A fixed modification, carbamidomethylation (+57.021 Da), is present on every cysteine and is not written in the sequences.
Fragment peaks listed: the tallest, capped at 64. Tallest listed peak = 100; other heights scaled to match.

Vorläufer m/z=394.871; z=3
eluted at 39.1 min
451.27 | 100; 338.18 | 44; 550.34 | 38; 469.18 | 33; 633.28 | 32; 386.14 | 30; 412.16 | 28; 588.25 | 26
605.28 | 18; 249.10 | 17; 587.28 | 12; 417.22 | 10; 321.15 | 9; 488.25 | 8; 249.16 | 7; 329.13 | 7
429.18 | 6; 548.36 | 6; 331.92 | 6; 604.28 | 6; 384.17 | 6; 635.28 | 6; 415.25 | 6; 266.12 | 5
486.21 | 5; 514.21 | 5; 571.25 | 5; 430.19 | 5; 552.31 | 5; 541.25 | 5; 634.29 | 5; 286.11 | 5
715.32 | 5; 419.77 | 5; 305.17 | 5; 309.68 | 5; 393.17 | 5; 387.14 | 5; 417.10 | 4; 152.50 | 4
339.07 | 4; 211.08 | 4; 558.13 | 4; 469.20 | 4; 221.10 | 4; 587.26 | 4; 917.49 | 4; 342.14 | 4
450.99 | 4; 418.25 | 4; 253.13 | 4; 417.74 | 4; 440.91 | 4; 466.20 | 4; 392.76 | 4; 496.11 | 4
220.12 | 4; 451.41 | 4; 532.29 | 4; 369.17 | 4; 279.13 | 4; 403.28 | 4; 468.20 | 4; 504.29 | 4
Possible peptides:
- QHYGFVLYR (near certain)
Modifications: none; Formula: C57H79N15O13; Calculated mass: 1181.5982 Da; Intensity explained: 54%; Bond coverage: 6 of 8; Protein: Beta-galactosidase (GLB1, P16278); Residues: 411-419; Measured neutral mass: 1181.591 Da
Identified fragments:
249.10  b2-NH3
266.12  b2
321.15  y2-NH3
338.18  y2
412.16  b3-NH3
429.18  b3
451.27  y3
468.20  b4-H2O
469.18  b4-NH3
486.21  b4
550.34  y4
605.28  a5
633.28  b5
715.32  b6-NH3
917.49  y7

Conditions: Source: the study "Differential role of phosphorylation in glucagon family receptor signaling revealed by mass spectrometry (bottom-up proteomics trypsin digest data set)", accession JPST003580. Organism of origin: Homo sapiens. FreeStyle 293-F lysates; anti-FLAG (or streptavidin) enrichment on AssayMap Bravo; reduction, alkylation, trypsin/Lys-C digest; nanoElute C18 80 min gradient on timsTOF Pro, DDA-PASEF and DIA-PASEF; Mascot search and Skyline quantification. Recorded for this sample: strain: FreeStyle 293-F; material: cells; treatment: vehicle (DMSO); time: 10 min. Protein digestion was performed with trypsin.